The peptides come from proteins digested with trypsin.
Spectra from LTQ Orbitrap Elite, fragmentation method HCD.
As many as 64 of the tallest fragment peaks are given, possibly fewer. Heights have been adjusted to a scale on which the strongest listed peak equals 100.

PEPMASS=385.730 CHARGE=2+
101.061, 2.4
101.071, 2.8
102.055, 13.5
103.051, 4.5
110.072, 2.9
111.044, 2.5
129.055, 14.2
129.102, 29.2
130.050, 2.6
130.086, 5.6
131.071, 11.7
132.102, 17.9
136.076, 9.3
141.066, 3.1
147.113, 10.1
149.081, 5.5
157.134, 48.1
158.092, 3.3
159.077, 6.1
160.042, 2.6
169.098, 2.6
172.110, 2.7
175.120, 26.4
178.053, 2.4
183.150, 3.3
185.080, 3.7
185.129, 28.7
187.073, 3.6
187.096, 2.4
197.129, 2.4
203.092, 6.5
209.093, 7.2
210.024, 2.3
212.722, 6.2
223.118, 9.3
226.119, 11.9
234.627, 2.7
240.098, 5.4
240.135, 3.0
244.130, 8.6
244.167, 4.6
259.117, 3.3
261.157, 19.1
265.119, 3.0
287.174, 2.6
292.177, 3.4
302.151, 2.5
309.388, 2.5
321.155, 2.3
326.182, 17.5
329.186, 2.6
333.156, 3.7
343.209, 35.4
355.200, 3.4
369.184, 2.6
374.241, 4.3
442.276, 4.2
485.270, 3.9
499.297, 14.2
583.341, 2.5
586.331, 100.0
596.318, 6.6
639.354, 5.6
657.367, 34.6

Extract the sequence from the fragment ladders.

In neutral form, the 2+ precursor at m/z 385.730 has a mass of 769.445 Da.

y series, read from the C-terminus, beginning at water plus a proton (19.018):
y1 175.120: +156.102 = R
y3 343.209: +168.089 = perhaps A + P (order unknown)
y4 442.276: +99.067 = V
y5 499.297: +57.021 = G
y6 586.331: +87.034 = S
y7 657.367: +71.036 = A
How far from the last y ion to MH+? 113.09 = L/I

b series, read from the N-terminus, starting from a proton (1.007):
b2 185.129: +184.122 = perhaps A + L/I (order unknown)
b4 329.186: +144.057 = perhaps G + S (order unknown)

Putting the steps together: LASGV[168.089 Da]R. This is not a full sequence. Any L could be I.

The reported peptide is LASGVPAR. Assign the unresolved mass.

168.089 = PA (calculated 168.090)
The peptide's calculated mass is 769.445 Da.

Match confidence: 0.99
Interpreted peaks:
| m/z | ion |
|---|---|
| 141.07 | internal-AS-H2O |
| 157.13 | a2 |
| 158.09 | y1-NH3 |
| 159.08 | internal-AS |
| 169.10 | internal-PA |
| 175.12 | y1 |
| 185.13 | b2 |
| 197.13 | internal-VP |
| 226.12 | internal-SGV-H2O |
| 244.13 | internal-SGV |
| 244.17 | a3 |
| 326.18 | y3-NH3 |
| 329.19 | b4 |
| 343.21 | y3 |
| 442.28 | y4 |
| 499.30 | y5 |
| 586.33 | y6 |
| 639.35 | y7-H2O |
| 657.37 | y7 |